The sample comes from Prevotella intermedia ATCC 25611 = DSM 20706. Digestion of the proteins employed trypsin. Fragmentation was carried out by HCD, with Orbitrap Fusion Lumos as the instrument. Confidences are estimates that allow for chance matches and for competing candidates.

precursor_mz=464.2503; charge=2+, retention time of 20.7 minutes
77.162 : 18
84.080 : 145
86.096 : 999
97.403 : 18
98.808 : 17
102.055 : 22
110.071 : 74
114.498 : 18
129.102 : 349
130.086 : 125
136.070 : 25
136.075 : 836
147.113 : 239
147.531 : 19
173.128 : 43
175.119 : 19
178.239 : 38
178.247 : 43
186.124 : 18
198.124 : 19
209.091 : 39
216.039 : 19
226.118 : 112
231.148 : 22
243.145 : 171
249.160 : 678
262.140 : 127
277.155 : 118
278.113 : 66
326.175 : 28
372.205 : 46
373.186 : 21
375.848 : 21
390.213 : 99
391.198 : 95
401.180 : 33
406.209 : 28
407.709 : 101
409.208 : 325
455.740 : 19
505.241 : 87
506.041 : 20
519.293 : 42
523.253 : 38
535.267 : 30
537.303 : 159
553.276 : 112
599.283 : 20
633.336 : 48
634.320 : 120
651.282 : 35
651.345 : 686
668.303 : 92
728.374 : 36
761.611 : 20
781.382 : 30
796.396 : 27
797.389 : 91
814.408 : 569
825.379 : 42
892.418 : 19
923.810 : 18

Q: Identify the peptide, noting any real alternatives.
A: LYNKFDK
Probability: 0.99

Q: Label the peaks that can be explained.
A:
immonium L/I 86.10
immonium Y 136.08
y5 651.35
a2 249.16
y6 814.41
y1-H2O 129.10
y3 409.21
y1 147.11
int(NK) 243.15
y4 537.30
immonium K-NH3 84.08
y2 262.14
y1-NH3 130.09
y5-NH3 634.32
b2 277.16
int(YNKF) 553.28
y6++ 407.71
int(NKF) 390.21
b3 391.20
y6-NH3 797.39
int(NKFD) 505.24
int(YN) 278.11
y5-H2O 633.34
b4 519.29
b6 781.38
y5++ 326.18
int(YNK) 406.21
y6-H2O 796.40
b3-H2O 373.19
parent-NH3++ 455.74

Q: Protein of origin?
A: 3'-5' exonuclease (CLI71_02865, A0A2A6EHN0), residues 5 to 11 (shared; other genes: 13).

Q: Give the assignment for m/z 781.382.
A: Ion: b6. m/z: 781.382. Corresponds to the first 6 residues (LYNKFD), charge 1+.